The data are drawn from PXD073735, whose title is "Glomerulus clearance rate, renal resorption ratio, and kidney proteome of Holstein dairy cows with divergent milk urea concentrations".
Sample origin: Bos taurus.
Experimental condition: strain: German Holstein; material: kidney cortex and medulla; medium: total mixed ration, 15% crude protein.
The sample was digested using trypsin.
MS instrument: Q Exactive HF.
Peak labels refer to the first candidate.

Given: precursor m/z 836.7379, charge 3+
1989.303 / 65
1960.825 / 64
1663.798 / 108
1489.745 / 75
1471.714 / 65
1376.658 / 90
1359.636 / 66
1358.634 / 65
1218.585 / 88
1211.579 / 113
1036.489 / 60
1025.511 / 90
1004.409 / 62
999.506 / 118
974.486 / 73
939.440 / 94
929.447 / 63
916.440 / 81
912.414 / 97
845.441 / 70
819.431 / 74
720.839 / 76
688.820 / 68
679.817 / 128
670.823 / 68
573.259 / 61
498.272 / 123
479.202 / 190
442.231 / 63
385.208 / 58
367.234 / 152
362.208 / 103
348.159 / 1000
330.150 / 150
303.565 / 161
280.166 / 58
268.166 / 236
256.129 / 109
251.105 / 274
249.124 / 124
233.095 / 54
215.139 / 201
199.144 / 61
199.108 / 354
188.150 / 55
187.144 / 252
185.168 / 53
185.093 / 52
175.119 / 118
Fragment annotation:
y2 +TM: 251.11
y3 +P: 348.16
y4 +M: 479.20
b2 +TI: 215.14
b7: 845.44
b8 +E: 974.49
b10 +ED: 1218.59
b12 +AS: 1376.66
b12^2: 688.82
b13 +L: 1489.75
b15 +SS: 1663.80
b17^2 +PA: 916.44
y2-H2O: 233.10
y3-H2O: 330.15
b4-H2O: 385.21
b12-H2O: 1358.63
b12-H2O^2: 679.82
b13-H2O: 1471.71
a2: 187.14
int(SP): 185.09
int(PT): 199.11
int(VV): 199.14
int(SPA): 256.13
int(PAV): 268.17
int(PAVV): 367.23
int(PAVVM): 498.27
a2+i: 188.15
b12-H2O+i: 1359.64
Possible identities:
1. TITSQWKEEDASLSSPAVVMPTM - confident
Theoretical neutral mass: 2507.1924 Da; Share of listed intensity explained: 71%; Protein match: Methylmalonate-semialdehyde/malonate-semialdehyde dehydrogenase [acylating], mitochondrial (ALDH6A1, Q07536); Protein positions: 513-535; Order not shown by the fragments: T1-I2, T3-K7, E9-D10, A11-S12, P16-A17, T22-M23